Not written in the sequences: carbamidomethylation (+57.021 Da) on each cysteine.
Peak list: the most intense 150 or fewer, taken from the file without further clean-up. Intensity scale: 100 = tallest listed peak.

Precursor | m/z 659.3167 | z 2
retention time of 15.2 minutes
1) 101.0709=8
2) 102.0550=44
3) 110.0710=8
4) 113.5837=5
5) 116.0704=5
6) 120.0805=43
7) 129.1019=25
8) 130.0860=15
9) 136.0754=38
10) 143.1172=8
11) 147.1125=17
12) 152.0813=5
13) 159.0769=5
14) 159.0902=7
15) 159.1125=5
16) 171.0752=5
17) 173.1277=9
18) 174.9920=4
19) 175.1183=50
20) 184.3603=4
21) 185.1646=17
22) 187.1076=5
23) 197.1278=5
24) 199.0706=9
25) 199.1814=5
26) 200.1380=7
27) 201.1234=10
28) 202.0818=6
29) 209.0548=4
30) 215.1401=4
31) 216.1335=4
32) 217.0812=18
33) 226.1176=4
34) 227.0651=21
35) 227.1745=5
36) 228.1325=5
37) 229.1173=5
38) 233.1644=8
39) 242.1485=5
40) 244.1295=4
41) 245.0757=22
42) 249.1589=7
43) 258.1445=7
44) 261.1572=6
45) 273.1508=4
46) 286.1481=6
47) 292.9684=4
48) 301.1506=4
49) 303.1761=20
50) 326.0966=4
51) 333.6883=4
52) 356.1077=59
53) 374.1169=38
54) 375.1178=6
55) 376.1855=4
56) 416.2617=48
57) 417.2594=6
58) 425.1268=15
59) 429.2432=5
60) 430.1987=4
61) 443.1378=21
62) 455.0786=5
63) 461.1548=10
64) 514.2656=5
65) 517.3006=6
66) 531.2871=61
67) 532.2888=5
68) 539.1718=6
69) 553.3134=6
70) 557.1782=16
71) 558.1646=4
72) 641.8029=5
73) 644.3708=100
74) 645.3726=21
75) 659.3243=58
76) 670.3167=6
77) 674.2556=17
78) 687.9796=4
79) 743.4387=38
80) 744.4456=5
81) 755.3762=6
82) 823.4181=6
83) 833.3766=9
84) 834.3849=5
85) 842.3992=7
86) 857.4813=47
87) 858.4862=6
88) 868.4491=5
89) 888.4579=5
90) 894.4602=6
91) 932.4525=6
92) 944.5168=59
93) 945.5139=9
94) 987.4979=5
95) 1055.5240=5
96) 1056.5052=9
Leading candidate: (+27.99)-DTESNVLDLQR [highly likely]
Modifications: formylation on the N-terminus; Molecular formula: C53H88N16O23; Calculated mass: 1316.6208 Da; Mass error: -1.5 ppm; Matched intensity: 60%; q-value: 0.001; Precursor neutral mass: 1316.619 Da; Order not fixed by the main ion series: D1-T2
Ion assignments:
101.0709: immonium Q
102.0550: immonium E
175.1183: y1
201.1234: internal LD-CO
202.0818: internal SN
217.0812: a2
227.0651: b2-H2O
229.1173: internal LD
242.1485: internal LQ
245.0757: b2
286.1481: y2-NH3
301.1506: internal SNV
303.1761: y2
356.1077: b3-H2O
374.1169: b3
375.1178: b3 M+1
416.2617: y3
429.2432: y7 2+
443.1378: b4-H2O
461.1548: b4
514.2656: y4-NH3
531.2871: y4
532.2888: y4 M+1
557.1782: b5-H2O
558.1646: b5-NH3
644.3708: y5
645.3726: y5 M+1
674.2556: b6
743.4387: y6
744.4456: y6 M+1
857.4813: y7
858.4862: y7 M+1
944.5168: y8
945.5139: y8 M+1

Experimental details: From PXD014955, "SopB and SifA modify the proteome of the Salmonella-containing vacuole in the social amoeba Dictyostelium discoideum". Organisms in this study: Dictyostelium discoideum and Salmonella enterica subsp. enterica serovar Typhimurium str. 14028S. The protease here was trypsin. Fragmentation by HCD; spectra measured on Q Exactive.